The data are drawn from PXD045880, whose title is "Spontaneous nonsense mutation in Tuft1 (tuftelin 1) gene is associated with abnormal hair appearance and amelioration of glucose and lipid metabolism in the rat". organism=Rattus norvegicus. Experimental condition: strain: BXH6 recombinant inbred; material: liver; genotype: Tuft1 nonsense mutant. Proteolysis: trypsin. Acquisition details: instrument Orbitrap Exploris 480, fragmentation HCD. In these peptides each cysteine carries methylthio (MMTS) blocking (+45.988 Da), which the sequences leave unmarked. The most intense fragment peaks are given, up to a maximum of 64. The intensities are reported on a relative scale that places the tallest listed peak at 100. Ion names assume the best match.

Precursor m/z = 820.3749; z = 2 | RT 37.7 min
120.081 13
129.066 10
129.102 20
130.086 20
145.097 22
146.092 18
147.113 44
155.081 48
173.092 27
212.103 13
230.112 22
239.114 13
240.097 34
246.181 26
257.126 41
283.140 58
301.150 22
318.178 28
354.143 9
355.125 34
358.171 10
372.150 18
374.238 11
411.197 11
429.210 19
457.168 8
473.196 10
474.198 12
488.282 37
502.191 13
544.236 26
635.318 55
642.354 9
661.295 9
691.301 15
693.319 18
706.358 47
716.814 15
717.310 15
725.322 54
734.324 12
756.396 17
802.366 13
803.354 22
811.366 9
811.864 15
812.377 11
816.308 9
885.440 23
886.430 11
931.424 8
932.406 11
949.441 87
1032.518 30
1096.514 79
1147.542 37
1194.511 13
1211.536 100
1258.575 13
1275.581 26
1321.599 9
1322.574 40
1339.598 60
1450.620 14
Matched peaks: y1 +K = 147.113, y2 +V = 246.181, y3 +Q = 374.238, y4 +N = 488.282, y5 +M(+15.99) = 635.318, y6 +A = 706.358, y8 +EN = 949.441, y9 +F = 1096.514, y10 +D = 1211.536, y11 +Q = 1339.598, y12++ +Q = 734.324, b2 +AT = 173.092, b3 +Q = 301.150, b4 +Q = 429.210, b5 +D = 544.236, b6 +F = 691.301, y1-H2O = 129.102, y1-NH3 = 130.086, y6-CH4SO = 642.354, y7-CH4SO = 756.396, y8-CH4SO = 885.440, y8-H2O = 931.424, y8-NH3 = 932.406, y10-CH4SO = 1147.542, y10-NH3 = 1194.511, y11-NH3 = 1322.574, y11-H2O++ = 661.295, y12-NH3 = 1450.620, y12-H2O++ = 725.322, b2-H2O = 155.081, b3-H2O = 283.140, b4-H2O = 411.197, a2 = 145.097, precursor-H2O++ = 811.366, precursor-NH3++ = 811.864, internal-TQ-H2O = 212.103, internal-TQ = 230.112, internal-QQ = 257.126, internal-TQQ = 358.171, internal-QQD = 372.150, internal-TQQD = 473.196, immonium F = 120.081
Peptide: ATQQDFENAM(+15.99)NQVK
Reliability: 0.99
Calculated monoisotopic mass: 1638.7308 Da; Precursor error: +2.7 ppm; Intensity explained: 77%; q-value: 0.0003; Protein match: Enoyl-CoA delta isomerase 2 (Eci2, Q5XIC0); Taxon: Rattus norvegicus; Observed mass: 1638.735 Da